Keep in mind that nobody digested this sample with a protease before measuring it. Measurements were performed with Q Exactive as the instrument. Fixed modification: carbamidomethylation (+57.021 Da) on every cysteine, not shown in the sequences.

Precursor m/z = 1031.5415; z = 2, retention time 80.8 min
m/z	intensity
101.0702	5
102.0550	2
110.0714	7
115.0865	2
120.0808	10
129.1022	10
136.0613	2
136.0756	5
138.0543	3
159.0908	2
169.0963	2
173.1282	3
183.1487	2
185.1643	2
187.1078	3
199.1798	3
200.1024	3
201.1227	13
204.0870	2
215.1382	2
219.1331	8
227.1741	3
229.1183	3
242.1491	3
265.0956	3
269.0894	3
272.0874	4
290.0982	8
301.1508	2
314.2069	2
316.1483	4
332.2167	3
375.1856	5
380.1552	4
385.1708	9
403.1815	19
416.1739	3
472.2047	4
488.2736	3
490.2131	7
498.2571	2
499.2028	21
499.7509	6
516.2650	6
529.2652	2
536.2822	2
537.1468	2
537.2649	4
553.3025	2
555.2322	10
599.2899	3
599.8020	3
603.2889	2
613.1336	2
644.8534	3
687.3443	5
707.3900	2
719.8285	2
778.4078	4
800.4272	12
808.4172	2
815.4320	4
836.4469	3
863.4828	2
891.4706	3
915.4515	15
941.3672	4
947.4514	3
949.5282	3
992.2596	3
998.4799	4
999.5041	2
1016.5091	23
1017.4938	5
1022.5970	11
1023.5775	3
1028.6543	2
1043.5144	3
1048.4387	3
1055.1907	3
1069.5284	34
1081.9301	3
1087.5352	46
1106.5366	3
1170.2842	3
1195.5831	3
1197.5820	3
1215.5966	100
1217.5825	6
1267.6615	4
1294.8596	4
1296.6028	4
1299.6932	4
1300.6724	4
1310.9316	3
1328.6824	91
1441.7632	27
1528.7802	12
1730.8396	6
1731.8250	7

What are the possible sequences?
[Acetyl]-AEHPPLLDTAQILSSDISL - very high

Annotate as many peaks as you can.
1215.5966 b11
1328.6824 b12
1087.5352 b10
1069.5284 b10-H2O
1441.7632 b13
1016.5091 b9
403.1815 internal-LSSD
915.4515 b8
201.1227 y2-H2O
800.4272 b7
290.0982 internal-SSD
219.1331 y2
110.0714 imm H
499.7509 b9-H2O++
1730.8396 b16
516.2650 y5-H2O
687.3443 b6
101.0702 imm Q
380.1552 b3
316.1483 internal-SDI
272.0874 internal-SSD-H2O
416.1739 internal-DTAQ
332.2167 y3
200.1024 internal-AQ
227.1741 internal-LL
1197.5820 b11-H2O
229.1183 internal-LD
199.1798 internal-LL-CO
242.1491 internal-QI
314.2069 y3-H2O
301.1508 internal-TAQ
808.4172 b15++
102.0550 imm E

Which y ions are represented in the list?
y2 and y3.

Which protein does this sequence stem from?
Fibronectin type-III domain-containing protein 3A (Fndc3a, Q8BX90), residues 2 to 20.